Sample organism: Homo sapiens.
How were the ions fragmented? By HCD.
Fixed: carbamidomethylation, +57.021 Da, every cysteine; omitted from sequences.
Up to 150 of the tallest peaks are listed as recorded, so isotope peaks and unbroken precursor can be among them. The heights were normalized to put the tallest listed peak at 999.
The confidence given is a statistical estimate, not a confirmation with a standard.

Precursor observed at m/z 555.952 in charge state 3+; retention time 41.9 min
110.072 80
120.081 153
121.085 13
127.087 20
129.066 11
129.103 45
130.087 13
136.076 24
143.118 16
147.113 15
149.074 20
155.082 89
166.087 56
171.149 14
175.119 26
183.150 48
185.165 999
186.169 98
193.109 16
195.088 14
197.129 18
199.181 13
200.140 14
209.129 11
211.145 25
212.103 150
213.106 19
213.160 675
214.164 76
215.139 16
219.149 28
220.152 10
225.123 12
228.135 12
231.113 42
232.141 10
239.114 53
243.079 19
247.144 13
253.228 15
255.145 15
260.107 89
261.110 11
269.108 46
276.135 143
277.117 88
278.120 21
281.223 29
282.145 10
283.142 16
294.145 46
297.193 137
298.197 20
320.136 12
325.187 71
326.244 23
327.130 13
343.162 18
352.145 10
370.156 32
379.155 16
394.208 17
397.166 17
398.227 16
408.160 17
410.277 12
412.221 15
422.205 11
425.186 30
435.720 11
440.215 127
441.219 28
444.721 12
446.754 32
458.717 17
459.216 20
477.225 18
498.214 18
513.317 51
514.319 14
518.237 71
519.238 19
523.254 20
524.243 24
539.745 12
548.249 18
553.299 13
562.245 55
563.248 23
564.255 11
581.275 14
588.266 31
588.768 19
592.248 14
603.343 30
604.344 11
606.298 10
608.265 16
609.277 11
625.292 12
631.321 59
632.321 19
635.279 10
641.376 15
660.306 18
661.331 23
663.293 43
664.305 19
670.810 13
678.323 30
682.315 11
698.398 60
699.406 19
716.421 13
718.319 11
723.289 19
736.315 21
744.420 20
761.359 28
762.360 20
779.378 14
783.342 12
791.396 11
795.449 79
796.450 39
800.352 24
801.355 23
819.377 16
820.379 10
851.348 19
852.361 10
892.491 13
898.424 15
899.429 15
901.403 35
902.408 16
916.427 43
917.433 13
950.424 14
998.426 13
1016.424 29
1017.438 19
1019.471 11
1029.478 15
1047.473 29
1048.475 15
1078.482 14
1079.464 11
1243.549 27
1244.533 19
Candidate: LVLPGGIDTHTHMQF (0.99)
PTMs: none; Elemental formula: C75H116N20O21S; Backbone bonds with an ion: 11 of 14
Ion assignments: 110.072 -> H immonium | 120.081 -> F immonium | 121.085 -> F immonium iso1 | 127.087 -> internal PG-CO | 155.082 -> internal PG | 166.087 -> y1 | 183.150 -> internal LP-CO | 185.165 -> a2 | 186.169 -> a2 iso1 | 211.145 -> internal LP | 212.103 -> internal PGG | 213.106 -> internal PGG iso1 | 213.160 -> b2 | 214.164 -> b2 iso1 | 228.135 -> internal GGI | 239.114 -> internal TH | 260.107 -> internal MQ | 261.110 -> internal MQ iso1 | 269.108 -> internal HM | 276.135 -> y2-H2O | 277.117 -> y2-NH3 | 278.120 -> y2-NH3 iso1 | 294.145 -> y2 | 325.187 -> internal LPGG | 326.244 -> b3 | 343.162 -> internal GGID | 352.145 -> internal THM-H2O | 370.156 -> internal THM | 397.166 -> internal HMQ | 408.160 -> y3-NH3 | 425.186 -> y3 | 440.215 -> internal PGGID | 441.219 -> internal PGGID iso1 | 477.225 -> internal THTH | 498.214 -> internal THMQ | 562.245 -> y4 | 563.248 -> y4 iso1 | 564.255 -> y4 iso2 | 663.293 -> y5 | 670.810 -> y12²⁺ | 800.352 -> y6 | 801.355 -> y6 iso1 | 901.403 -> y7 | 902.408 -> y7 iso1 | 998.426 -> y8-H2O | 1016.424 -> y8 | 1243.549 -> y11